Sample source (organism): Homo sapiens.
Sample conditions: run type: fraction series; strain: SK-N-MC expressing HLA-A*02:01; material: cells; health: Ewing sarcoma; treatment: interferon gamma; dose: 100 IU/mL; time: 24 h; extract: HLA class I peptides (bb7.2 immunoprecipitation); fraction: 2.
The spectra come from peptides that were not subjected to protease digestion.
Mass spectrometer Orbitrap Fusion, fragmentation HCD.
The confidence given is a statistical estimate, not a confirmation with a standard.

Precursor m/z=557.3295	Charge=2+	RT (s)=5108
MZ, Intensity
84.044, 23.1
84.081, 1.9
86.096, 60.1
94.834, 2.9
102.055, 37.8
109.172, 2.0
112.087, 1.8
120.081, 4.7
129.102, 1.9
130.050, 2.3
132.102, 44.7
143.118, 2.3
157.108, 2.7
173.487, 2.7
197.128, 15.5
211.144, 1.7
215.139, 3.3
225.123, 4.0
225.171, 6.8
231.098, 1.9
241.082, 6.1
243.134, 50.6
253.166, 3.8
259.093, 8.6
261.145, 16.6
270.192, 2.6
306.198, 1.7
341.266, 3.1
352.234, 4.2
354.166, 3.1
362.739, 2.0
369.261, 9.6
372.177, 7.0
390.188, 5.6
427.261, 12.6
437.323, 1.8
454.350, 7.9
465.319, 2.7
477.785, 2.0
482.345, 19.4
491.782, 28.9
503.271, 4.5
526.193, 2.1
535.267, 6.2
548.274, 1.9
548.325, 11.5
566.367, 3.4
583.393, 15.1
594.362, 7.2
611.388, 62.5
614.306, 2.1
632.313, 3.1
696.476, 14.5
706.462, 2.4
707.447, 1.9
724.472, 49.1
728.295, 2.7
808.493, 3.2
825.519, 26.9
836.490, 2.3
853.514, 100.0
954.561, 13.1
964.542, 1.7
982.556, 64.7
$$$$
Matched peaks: 132.102 y1+ +L | 261.145 y2+ +E | 390.188 y3+ +E | 503.271 y4+ +L | 632.313 y5+ +E | 270.192 b2+ +RL | 369.261 b3+ +V | 482.345 b4+ +I | 611.388 b5+ +E | 306.198 b5++ | 724.472 b6+ +L | 362.739 b6++ | 853.514 b7+ +E | 427.261 b7++ | 982.556 b8+ +E | 491.782 b8++ | 243.134 y2-H2O+ | 372.177 y3-H2O+ | 614.306 y5-H2O+ | 253.166 b2-NH3+ | 352.234 b3-NH3+ | 465.319 b4-NH3+ | 594.362 b5-NH3+ | 706.462 b6-H2O+ | 707.447 b6-NH3+ | 836.490 b7-NH3+ | 964.542 b8-H2O+ | 341.266 a3+ | 454.350 a4+ | 583.393 a5+ | 696.476 a6+ | 825.519 a7+ | 954.561 a8+ | 548.325 prec-H2O++ | 231.098 int EE-CO | 241.082 int EE-H2O | 259.093 int EE | 84.044 immonium E-H2O | 86.096 immonium L/I | 102.055 immonium E | 112.087 immonium R-NH3
Match: RLVIELEEL
Confidence: high, 99%
Modified residues: none | Chemical formula: C50H88N12O16 | Monoisotopic mass: 1112.6441 Da | Precursor error: +0.3 ppm | Matched intensity: 90% | Bond coverage: 7 of 8 | From protein: Protein CMSS1 (CMSS1, Q9BQ75) | Organism: Homo sapiens | Measured neutral mass: 1112.644 Da